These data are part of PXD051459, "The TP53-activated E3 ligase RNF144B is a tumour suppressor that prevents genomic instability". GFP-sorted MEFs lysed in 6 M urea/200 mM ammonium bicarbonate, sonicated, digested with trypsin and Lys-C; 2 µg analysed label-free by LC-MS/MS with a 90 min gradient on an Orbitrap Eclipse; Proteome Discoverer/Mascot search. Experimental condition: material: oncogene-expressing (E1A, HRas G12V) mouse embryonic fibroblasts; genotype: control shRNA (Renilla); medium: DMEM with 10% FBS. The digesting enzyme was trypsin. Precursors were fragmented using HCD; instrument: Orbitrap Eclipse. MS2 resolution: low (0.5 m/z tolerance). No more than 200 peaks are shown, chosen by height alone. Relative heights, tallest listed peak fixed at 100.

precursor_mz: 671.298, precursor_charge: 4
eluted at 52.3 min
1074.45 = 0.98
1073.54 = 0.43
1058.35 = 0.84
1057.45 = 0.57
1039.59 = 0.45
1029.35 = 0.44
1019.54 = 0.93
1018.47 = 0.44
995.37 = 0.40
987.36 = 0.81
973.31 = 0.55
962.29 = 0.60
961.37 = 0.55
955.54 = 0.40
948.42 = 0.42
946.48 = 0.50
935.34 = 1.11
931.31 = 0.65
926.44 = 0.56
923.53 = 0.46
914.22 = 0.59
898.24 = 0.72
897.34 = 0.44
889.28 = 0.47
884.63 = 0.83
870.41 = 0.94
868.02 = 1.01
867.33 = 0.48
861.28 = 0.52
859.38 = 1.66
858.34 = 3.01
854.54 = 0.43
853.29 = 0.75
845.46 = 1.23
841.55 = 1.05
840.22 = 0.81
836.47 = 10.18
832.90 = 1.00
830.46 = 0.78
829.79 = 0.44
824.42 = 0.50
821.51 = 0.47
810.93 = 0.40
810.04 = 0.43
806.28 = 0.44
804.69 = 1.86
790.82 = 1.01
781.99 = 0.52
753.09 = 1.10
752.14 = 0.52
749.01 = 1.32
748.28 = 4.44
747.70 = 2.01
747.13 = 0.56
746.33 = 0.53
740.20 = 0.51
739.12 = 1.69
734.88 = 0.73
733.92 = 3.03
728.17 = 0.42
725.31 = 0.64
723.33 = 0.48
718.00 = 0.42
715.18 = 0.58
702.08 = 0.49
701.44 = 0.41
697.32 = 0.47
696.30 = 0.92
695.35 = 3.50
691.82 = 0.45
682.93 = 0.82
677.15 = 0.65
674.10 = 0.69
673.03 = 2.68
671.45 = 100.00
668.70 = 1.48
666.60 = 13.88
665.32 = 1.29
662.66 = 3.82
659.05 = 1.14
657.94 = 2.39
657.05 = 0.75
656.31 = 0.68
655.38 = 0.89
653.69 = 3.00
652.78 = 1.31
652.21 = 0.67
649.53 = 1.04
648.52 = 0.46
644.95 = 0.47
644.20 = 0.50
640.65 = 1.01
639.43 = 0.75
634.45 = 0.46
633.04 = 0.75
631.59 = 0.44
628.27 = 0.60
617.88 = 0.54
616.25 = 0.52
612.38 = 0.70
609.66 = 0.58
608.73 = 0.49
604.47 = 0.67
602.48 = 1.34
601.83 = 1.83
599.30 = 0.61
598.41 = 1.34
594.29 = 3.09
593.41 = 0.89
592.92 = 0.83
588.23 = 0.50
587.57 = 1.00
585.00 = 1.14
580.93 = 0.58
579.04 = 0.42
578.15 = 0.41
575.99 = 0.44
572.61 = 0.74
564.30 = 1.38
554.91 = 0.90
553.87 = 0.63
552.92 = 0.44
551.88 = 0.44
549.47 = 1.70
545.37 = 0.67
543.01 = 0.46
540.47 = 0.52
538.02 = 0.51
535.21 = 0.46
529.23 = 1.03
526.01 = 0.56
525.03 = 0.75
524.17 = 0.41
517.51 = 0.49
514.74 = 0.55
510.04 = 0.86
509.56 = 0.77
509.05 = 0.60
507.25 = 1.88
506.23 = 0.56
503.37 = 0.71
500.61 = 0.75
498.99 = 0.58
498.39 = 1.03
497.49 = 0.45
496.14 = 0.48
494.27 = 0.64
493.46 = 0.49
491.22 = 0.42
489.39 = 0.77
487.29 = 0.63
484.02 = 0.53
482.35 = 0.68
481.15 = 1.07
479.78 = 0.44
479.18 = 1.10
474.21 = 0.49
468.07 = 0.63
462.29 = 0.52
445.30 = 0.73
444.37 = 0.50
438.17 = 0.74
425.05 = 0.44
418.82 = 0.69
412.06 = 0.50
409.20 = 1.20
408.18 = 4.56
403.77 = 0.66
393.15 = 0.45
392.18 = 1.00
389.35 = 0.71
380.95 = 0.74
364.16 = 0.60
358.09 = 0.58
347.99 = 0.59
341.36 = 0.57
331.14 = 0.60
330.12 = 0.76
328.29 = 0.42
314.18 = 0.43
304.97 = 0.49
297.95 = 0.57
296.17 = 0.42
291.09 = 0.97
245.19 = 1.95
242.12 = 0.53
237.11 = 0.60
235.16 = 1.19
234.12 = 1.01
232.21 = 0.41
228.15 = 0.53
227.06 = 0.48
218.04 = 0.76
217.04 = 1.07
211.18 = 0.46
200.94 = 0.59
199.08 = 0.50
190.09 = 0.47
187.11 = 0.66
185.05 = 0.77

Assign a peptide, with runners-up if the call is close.
INNHEHTDIQEYIGC(cam)YTSDTSGK
P(correct): 99%

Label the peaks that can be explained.
b2 = 228.15; y4 = 392.18; y5 = 507.25; y6 = 594.29; b10(2+) = 601.83; b11(2+) = 666.60; y7 = 695.35; y7+i = 696.30; b12-H2O(2+) = 739.12; b12(2+) = 748.28; y8 = 858.34; y8+i = 859.38; y9 = 1018.47

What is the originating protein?
Midasin (Mdn1, A2ANY6), residues 1104 to 1126.

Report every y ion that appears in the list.
y4, y5, y6, y7, y8 and y9.